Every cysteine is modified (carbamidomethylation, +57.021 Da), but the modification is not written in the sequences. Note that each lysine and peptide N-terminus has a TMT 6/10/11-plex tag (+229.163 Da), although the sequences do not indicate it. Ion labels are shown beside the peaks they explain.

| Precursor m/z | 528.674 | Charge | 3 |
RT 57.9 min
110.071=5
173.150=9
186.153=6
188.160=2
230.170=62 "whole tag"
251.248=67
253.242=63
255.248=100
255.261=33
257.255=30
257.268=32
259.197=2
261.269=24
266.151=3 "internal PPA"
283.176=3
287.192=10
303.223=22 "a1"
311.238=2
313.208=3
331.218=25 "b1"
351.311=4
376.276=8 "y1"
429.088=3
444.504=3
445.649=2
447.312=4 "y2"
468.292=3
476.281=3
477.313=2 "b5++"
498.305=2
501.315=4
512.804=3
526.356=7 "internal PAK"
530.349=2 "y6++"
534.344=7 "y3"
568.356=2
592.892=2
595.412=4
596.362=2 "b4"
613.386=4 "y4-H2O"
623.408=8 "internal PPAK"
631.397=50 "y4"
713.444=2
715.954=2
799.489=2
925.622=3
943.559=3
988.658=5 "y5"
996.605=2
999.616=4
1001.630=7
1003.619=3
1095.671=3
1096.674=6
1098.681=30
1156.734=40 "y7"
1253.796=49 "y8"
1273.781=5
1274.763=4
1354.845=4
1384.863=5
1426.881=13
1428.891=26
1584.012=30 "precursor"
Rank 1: TPPAKPSAK (99%)
Molecular formula: C64[13C]12H129N14[15N]3O18
Monoisotopic mass: 1583.0015 Da
Cleavages seen: 8 of 8
Taxon: Cyprinodon variegatus
Neutral mass: 1583.000 Da

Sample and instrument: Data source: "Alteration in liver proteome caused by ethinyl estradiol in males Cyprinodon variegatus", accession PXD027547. Sample origin: Cyprinodon variegatus. Proteins were subjected to digestion with trypsin. Analysis was carried out on LTQ Orbitrap Elite.